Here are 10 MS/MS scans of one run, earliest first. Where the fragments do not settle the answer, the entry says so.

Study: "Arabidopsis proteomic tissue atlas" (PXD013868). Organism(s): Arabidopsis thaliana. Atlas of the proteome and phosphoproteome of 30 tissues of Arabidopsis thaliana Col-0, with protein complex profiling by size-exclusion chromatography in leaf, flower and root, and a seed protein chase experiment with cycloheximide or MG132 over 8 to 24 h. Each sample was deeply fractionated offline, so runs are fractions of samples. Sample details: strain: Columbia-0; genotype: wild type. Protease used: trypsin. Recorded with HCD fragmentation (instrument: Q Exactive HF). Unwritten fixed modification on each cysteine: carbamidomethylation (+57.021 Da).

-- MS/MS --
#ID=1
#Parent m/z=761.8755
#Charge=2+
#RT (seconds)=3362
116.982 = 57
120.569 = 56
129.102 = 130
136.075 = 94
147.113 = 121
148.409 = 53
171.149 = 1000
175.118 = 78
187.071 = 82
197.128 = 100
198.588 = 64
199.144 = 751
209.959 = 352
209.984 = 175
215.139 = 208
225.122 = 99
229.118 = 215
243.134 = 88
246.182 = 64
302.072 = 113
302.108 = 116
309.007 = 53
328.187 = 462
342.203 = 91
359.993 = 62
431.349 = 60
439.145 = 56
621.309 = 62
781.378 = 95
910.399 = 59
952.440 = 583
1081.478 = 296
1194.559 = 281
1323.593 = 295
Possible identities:
1) VVELEGNYNEEVK with an M+1 precursor, probability 99%
Chemical formula: C66H104N16O25; Matched intensity: 77%; Precursor neutral mass: 1521.736 Da (M+1 peak); Residues the ladder does not order: G6-N7, Y8-E11
Ions assigned: 147.113 y1, 246.182 y2, 781.378 y6, 952.440 y8, 1081.478 y9, 1194.559 y10, 1323.593 y11, 199.144 b2, 328.187 b3, 129.102 y1-H2O, 171.149 a2, 187.071 internal EG, 215.139 internal EL-CO, 225.122 internal EL-H2O, 229.118 internal VE, 243.134 internal EL, 342.203 internal VEL, 136.075 immonium Y

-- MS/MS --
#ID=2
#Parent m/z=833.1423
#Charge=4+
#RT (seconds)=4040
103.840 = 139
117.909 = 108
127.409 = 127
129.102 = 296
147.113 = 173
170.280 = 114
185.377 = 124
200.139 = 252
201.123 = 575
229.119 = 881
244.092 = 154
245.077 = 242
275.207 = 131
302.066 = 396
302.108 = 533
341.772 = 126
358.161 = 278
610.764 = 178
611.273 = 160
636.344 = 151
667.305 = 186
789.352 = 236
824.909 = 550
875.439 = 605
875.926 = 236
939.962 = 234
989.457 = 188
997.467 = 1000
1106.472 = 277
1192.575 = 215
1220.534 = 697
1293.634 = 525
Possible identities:
1) IDESDKTSTENIDETGNALTAEDQLTMEKK with an M+3 precursor, probability 90%
Chemical formula: C135H224N36O59S; Matched intensity: 75%; Precursor neutral mass: 3328.540 Da (M+3 peak); Residues the ladder does not order: I1-D2, S4-T7, S8-E10, G16-L19, A21-L25, T26-E28
Ions assigned: 147.113 y1, 275.207 y2, 636.344 y5, 1192.575 y10, 1293.634 y11, 824.909 y15 2+, 875.439 y16 2+, 939.962 y17 2+, 997.467 y18 2+, 229.119 b2, 358.161 b3, 789.352 b7, 1106.472 b10, 1220.534 b11, 610.764 b11 2+, 667.305 b12 2+, 129.102 y1-H2O, 201.123 a2, 244.092 internal EN, 245.077 internal DE

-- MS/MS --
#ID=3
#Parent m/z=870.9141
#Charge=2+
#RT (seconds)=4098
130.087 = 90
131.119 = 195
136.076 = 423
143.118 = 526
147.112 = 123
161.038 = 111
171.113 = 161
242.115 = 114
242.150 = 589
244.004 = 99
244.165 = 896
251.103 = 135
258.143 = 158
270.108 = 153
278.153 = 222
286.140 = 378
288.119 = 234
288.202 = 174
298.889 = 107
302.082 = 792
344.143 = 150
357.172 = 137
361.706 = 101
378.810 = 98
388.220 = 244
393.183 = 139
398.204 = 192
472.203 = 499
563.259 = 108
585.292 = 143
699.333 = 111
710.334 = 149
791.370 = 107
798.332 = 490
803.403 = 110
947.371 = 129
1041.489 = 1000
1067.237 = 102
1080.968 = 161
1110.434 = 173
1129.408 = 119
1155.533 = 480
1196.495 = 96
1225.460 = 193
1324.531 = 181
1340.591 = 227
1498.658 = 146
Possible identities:
1) LQDDLNPYASYTDPK with an M+1 precursor, probability 99%
Chemical formula: C77H114N18O28; Matched intensity: 44%; Precursor neutral mass: 1739.814 Da (M+1 peak); Residues the ladder does not order: L1-Q2, P7-A9, S10-D13
Ions assigned: 147.112 y1, 244.165 y2, 710.334 y6, 1041.489 y9, 1155.533 y10, 1498.658 y13, 242.150 b2, 357.172 b3, 472.203 b4, 585.292 b5, 699.333 b6, 130.087 y1-NH3, 251.103 internal SY, 344.143 internal DDL, 136.076 immonium Y

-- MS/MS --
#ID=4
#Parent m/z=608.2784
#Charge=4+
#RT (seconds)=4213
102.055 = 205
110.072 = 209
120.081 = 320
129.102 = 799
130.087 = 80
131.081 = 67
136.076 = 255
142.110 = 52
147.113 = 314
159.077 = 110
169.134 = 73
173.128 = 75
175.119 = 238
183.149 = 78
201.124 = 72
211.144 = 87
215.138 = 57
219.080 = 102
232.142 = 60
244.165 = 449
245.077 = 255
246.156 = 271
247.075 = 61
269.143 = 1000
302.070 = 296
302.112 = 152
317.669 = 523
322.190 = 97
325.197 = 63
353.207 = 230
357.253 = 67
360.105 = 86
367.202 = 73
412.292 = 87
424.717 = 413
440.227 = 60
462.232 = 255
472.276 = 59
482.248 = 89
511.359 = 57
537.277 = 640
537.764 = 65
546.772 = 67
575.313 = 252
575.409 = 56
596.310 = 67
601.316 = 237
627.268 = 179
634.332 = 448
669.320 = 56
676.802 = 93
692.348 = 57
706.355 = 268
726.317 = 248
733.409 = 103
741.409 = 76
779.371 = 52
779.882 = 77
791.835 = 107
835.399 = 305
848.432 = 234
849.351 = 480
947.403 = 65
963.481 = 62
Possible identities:
1) PARPDPVDMDEDEKEMLSEAR, probability 99%
Chemical formula: C99H160N28O39S2; Matched intensity: 59%; Precursor neutral mass: 2429.084 Da; Residues the ladder does not order: P1-R3, P4-D5, D10-D12, S18-E19
Ions assigned: 175.119 y1, 246.156 y2, 462.232 y4, 575.313 y5, 706.355 y6, 835.399 y7, 963.481 y8, 482.248 y8 2+, 546.772 y9 2+, 726.317 y12 2+, 791.835 y13 2+, 849.351 y14 2+, 947.403 y16 2+, 325.197 b3, 537.277 b5, 269.143 b5 2+, 634.332 b6, 317.669 b6 2+, 733.409 b7, 367.202 b7 2+, 848.432 b8, 424.717 b8 2+, 537.764 y9-H2O 2+, 173.128 internal LS-CO, 201.124 internal LS, 219.080 internal DM-CO, 245.077 internal DE, 247.075 internal DM, 360.105 internal DED, 440.227 internal ARPD, 102.055 immonium E

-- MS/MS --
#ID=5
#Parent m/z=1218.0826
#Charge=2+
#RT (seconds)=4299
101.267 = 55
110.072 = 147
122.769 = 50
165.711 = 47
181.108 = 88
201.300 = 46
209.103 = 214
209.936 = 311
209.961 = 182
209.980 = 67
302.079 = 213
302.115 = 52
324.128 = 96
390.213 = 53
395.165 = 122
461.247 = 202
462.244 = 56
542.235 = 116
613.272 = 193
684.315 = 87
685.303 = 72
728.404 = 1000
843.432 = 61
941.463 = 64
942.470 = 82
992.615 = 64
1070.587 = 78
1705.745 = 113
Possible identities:
1) HADAFAASGLYEEQVDPAVASQR with an M+3 precursor, probability 98%
Chemical formula: C105H158N30O37; Matched intensity: 60%; Precursor neutral mass: 2434.151 Da (M+3 peak); Residues the ladder does not order: H1-A2, S8-V15, P17-V19, S21-R23
Ions assigned: 390.213 y3, 461.247 y4, 728.404 y7, 843.432 y8, 209.103 b2, 324.128 b3, 395.165 b4, 542.235 b5, 613.272 b6, 684.315 b7, 181.108 a2, 110.072 immonium H

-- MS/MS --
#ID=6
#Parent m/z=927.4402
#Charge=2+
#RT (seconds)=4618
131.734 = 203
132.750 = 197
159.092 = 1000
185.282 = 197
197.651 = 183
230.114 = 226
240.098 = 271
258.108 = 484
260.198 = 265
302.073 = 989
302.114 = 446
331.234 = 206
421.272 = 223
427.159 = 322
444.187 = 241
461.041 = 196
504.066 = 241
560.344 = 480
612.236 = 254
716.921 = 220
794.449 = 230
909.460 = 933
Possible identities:
1) QEWADNSIDAYSAAAIK with an M+1 precursor, probability 90%
Chemical formula: C81H121N21O29; Matched intensity: 61%; Precursor neutral mass: 1852.866 Da (M+1 peak); Residues the ladder does not order: Q1-E2, A4-I8, A10-Y11, S12-A14, I16-K17
Ions assigned: 260.198 y2, 331.234 y3, 560.344 y6, 794.449 y8, 909.460 y9, 258.108 b2, 444.187 b3, 240.098 b2-H2O, 427.159 b3-NH3, 612.236 b5-H2O, 230.114 a2, 159.092 immonium W

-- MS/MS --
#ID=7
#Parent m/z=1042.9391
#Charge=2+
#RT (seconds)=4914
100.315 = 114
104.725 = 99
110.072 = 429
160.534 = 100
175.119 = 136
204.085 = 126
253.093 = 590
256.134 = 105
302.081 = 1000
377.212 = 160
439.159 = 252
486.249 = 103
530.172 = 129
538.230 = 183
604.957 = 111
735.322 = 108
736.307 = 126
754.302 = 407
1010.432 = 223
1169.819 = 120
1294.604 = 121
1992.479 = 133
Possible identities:
1) HDGEVTDLSM(ox)CQWMTTR with an M+2 precursor, probability 50%
2) HDGEVTDLSMCQWM(ox)TTR with an M+2 precursor, probability 25%
3) HDGEVTDLSMCQW(ox)MTTR with an M+2 precursor, probability 10%
Precursor neutral mass: 2083.864 Da (M+2 peak)
Ions assigned, assuming the first: 175.119 y1, 377.212 y3, 253.093 b2, 439.159 b4, 538.230 b5, 754.302 b7, 110.072 immonium H

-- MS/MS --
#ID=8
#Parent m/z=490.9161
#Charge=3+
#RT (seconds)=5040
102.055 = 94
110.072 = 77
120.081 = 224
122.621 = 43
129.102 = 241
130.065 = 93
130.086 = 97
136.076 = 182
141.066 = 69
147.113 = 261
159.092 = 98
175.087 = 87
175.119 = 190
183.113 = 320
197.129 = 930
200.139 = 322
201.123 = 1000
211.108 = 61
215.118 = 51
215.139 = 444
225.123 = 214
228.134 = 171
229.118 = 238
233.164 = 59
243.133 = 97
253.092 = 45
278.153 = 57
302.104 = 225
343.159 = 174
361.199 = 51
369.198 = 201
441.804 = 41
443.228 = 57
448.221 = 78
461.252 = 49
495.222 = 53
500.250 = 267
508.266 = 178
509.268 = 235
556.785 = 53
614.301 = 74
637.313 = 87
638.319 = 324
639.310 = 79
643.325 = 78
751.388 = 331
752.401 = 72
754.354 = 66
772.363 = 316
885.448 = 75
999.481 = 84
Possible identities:
1) ELDINIEHDLMK with an M+1 precursor, probability 99%
Chemical formula: C63H104N16O22S; Matched intensity: 32%; Precursor neutral mass: 1469.726 Da (M+1 peak); Residues the ladder does not order: E1-L2, H8-L10
Ions assigned: 147.113 y1, 278.153 y2, 643.325 y5, 772.363 y6, 885.448 y7, 443.228 y7 2+, 999.481 y8, 500.250 y8 2+, 556.785 y9 2+, 614.301 y10 2+, 243.133 b2, 129.102 y1-H2O, 130.086 y1-NH3, 754.354 y6-H2O, 225.123 b2-H2O, 102.055 a1, 215.139 a2, 343.159 internal DIN, 495.222 internal IEHD, 110.072 immonium H

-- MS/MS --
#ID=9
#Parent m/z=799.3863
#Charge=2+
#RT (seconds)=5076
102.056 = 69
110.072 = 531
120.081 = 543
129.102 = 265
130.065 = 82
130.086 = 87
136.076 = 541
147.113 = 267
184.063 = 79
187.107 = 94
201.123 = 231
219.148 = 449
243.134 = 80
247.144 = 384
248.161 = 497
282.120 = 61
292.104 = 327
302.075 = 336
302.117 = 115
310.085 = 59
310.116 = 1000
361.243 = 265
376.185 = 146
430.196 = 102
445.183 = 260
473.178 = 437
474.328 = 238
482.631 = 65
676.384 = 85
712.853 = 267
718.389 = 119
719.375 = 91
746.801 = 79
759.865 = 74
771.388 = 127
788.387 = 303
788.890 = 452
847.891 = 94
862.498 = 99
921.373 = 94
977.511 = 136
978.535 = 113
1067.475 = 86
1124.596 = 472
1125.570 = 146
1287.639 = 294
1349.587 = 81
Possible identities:
1) GDHYFDSVSDILTK with an M+1 precursor, probability 99%
Chemical formula: C71H105N17O25; Matched intensity: 64%; Precursor neutral mass: 1596.758 Da (M+1 peak); Residues the ladder does not order: G1-D2, S7-V8, S9-D10
Ions assigned: 147.113 y1, 248.161 y2, 361.243 y3, 474.328 y4, 676.384 y6, 862.498 y8, 977.511 y9, 1124.596 y10, 1287.639 y11, 712.853 y12 2+, 310.116 b3, 473.178 b4, 921.373 b8, 1349.587 b12, 129.102 y1-H2O, 130.086 y1-NH3, 292.104 b3-H2O, 282.120 a3, 445.183 a4, 187.107 internal SV, 110.072 immonium H, 120.081 immonium F, 136.076 immonium Y

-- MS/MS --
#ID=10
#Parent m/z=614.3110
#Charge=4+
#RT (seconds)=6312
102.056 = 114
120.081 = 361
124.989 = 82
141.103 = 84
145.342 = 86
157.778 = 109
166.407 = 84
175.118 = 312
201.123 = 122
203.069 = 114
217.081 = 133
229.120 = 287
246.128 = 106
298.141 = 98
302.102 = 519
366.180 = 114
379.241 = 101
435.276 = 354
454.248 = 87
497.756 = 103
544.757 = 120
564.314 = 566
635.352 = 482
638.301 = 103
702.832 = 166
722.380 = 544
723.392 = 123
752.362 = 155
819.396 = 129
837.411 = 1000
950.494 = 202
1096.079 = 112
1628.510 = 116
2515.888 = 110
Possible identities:
1) KHIGYCISELDSVLDSAEFLR with an M+2 precursor, probability 45%
2) KHIGYCLSELDSVLDSAEFLR with an M+2 precursor, probability 45%
Precursor neutral mass: 2453.215 Da (M+2 peak)
Ions assigned, assuming the first: 175.118 y1, 435.276 y3, 564.314 y4, 635.352 y5, 722.380 y6, 837.411 y7, 950.494 y8, 379.241 b3, 544.757 b9 2+, 819.396 y7-H2O, 201.123 internal IS, 217.081 internal SE, 229.120 internal LD, 102.056 immonium E, 120.081 immonium F